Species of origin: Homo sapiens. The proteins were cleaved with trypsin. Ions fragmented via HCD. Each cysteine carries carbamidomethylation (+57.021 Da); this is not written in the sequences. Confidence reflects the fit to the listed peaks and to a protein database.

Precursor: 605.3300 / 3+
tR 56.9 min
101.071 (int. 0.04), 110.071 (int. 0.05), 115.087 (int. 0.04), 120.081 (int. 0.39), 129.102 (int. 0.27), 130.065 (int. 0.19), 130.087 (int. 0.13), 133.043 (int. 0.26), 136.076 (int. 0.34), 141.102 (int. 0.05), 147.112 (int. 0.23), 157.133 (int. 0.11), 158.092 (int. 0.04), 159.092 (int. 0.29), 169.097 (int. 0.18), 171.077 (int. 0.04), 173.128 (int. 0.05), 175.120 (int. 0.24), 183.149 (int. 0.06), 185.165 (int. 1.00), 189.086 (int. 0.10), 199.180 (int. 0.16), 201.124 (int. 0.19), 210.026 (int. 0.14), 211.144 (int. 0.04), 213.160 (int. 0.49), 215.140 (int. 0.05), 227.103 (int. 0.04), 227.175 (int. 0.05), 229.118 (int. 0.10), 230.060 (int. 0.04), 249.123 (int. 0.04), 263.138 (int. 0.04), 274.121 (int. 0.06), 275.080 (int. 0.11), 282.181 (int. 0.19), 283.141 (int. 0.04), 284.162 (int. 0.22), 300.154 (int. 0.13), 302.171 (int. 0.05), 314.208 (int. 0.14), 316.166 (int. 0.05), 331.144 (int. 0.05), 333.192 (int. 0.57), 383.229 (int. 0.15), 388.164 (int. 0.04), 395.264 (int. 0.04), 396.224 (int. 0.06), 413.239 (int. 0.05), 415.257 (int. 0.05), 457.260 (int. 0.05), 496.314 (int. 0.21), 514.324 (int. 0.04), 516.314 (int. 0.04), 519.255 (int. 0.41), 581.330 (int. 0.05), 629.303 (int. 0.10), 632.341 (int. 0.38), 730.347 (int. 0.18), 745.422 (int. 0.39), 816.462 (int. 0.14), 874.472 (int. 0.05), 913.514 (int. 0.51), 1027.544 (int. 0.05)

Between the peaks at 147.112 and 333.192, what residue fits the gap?
Subtraction gives 186.080, which matches the residue mass of tryptophan (W) (186.079).

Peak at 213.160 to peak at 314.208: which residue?
The two peaks differ by 101.048; this matches threonine (T), residue mass 101.048.

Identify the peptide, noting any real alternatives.
VITSILCNPALLGEWK [fairly confident, 90%]

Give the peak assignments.
147.112 (y_1) | 333.192 (y_2) | 519.255 (y_4) | 632.341 (y_5) | 745.422 (y_6) | 816.462 (y_7) | 913.514 (y_8) | 457.260 (y_8++) | 213.160 (b_2) | 314.208 (b_3) | 514.324 (b_5) | 129.102 (y_1-H2O) | 130.087 (y_1-NH3) | 316.166 (y_2-NH3) | 383.229 (b_4-H2O) | 496.314 (b_5-H2O) | 185.165 (a_2) | 141.102 (int. PA-CO) | 169.097 (int. PA) | 171.077 (int. TS-H2O) | 173.128 (int. SI-CO) | 189.086 (int. TS) | 199.180 (int. IL-CO) | 201.124 (int. SI) | 215.140 (int. IT) | 227.175 (int. IL) | 274.121 (int. LC) | 275.080 (int. CN) | 282.181 (int. PAL) | 283.141 (int. NPA) | 284.162 (int. ITS-H2O) | 300.154 (int. LGE) | 302.171 (int. ITS) | 388.164 (int. LCN) | 395.264 (int. PALL) | 396.224 (int. NPAL) | 413.239 (int. LLGE) | 415.257 (int. ITSI) | 581.330 (int. PALLGE) | 133.043 (imm. C(cam)) | 159.092 (imm. W)